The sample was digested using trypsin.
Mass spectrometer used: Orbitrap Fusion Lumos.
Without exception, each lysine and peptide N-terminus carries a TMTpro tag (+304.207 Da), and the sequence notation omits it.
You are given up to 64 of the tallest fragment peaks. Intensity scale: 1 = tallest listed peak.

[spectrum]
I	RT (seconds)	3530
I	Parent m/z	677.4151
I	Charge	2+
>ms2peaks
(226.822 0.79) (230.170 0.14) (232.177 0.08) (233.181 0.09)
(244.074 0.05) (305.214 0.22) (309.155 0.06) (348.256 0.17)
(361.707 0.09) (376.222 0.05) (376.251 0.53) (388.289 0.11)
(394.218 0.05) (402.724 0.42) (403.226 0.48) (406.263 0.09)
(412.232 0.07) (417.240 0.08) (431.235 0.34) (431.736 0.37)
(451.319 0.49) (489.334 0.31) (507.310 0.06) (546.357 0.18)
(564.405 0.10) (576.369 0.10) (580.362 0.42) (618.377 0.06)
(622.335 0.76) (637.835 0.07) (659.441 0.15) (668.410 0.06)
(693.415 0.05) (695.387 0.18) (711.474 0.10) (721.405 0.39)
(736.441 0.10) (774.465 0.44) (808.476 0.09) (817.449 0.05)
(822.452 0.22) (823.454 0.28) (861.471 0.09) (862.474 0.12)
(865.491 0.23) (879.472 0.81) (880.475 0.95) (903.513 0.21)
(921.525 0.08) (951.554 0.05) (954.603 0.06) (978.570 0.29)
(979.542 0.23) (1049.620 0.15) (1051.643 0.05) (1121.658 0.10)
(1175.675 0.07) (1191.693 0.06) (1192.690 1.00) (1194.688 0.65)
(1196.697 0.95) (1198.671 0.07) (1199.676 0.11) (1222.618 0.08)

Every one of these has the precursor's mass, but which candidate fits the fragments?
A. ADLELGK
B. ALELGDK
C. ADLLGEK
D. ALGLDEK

ALGLDEK (D). Looking at matched b and y ions, we get 4 for A, 8 for B, 6 for C and 12 for D.

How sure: near certain, 99%
Annotation: 305.214 [cleaved tag], 348.256 [a1], 376.251 [b1], 451.319 [y1], 489.334 [b2], 546.357 [b3], 580.362 [y2], 659.441 [b4], 668.410 [prec-H2O++], 695.387 [y3], 774.465 [b5], 808.476 [y4], 865.491 [y5], 903.513 [b6], 978.570 [y6]